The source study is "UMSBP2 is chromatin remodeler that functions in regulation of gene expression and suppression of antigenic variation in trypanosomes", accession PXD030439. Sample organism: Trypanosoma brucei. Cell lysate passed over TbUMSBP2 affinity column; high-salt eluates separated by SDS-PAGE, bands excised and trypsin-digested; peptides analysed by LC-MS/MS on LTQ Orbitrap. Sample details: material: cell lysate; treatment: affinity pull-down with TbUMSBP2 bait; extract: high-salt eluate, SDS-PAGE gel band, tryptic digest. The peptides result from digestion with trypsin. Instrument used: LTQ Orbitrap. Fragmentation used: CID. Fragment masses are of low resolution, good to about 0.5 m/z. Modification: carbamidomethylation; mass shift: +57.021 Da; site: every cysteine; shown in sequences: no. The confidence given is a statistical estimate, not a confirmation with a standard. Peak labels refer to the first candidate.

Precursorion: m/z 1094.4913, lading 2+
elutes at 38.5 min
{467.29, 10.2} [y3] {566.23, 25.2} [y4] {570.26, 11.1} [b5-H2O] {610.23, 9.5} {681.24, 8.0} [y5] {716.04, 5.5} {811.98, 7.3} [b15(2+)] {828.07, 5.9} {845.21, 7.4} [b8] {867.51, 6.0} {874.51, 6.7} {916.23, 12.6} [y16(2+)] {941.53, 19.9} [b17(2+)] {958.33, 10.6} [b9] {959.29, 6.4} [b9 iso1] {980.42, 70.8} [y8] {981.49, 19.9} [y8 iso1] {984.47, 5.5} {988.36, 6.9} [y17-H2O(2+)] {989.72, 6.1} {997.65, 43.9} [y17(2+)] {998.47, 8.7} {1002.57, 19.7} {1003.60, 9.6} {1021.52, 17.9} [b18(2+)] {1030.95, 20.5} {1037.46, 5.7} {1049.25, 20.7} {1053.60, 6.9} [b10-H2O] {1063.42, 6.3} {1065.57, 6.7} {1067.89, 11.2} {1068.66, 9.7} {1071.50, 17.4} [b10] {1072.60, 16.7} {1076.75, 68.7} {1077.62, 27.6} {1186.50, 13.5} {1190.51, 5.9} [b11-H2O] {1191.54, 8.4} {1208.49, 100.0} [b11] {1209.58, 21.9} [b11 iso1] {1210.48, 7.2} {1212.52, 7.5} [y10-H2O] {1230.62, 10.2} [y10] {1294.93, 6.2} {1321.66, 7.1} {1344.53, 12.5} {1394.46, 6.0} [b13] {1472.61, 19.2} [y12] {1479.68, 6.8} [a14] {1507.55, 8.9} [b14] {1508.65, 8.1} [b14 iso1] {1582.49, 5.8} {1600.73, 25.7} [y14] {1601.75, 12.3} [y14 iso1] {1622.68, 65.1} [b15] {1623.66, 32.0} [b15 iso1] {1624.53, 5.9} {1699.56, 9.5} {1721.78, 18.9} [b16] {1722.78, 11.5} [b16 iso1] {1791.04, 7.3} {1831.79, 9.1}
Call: GHYTEGAELIDSVLDVCCK and a sodium ion in place of a proton (+21.982 Da), position not fixed by the fragments - high, 90%
Taxon: Trypanosoma brucei